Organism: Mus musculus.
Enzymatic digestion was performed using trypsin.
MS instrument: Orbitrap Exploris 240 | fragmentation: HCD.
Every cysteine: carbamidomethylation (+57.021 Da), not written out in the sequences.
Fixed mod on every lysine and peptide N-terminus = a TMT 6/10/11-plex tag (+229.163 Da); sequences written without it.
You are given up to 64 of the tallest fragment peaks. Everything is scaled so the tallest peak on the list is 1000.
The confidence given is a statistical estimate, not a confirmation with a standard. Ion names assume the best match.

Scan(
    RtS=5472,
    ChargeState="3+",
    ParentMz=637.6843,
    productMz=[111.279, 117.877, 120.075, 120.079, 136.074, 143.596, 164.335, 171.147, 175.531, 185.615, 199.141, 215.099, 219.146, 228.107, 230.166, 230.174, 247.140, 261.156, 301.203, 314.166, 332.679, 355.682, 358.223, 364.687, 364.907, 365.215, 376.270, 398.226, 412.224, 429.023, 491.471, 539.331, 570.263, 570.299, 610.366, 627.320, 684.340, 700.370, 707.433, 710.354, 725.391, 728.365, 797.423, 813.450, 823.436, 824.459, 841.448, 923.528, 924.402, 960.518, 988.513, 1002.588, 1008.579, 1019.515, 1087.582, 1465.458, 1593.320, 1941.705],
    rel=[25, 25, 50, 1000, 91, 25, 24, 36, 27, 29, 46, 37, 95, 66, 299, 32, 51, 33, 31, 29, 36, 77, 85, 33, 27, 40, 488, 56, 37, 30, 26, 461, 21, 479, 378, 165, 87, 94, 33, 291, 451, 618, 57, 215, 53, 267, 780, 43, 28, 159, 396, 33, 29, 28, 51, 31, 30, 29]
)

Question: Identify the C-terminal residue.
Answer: Lysine, i.e. K.

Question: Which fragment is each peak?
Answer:
120.079,F immonium
841.448,b7
728.365,b6
376.270,y1
570.299,b4
539.331,y2
725.391,y4
988.513,b8
610.366,y3
230.166,tag ion
710.354,b6-H2O
824.459,y5
813.450,a7
627.320,b5
960.518,a8
219.146,internal FV-CO
700.370,a6
136.074,Y immonium
358.223,b2
823.436,b7-H2O
1087.582,b9
247.140,internal FV
199.141,internal VV
923.528,y6
215.099,internal VD
171.147,internal VV-CO
261.156,internal LF
301.203,b1
314.166,internal VVD

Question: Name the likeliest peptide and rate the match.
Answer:
* AGPN[Deamidated]GTLFVVDAYK: confident, 98%

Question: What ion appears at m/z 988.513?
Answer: m/z 988.513: b8, the first 8 residues (AGPNGTLF), charge 1+.

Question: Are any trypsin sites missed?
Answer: No, none.

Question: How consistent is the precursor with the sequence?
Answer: The deviation from the calculated m/z of 637.6924 is -12.8 ppm.

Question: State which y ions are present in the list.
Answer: y1, y2, y3, y4, y5 and y6.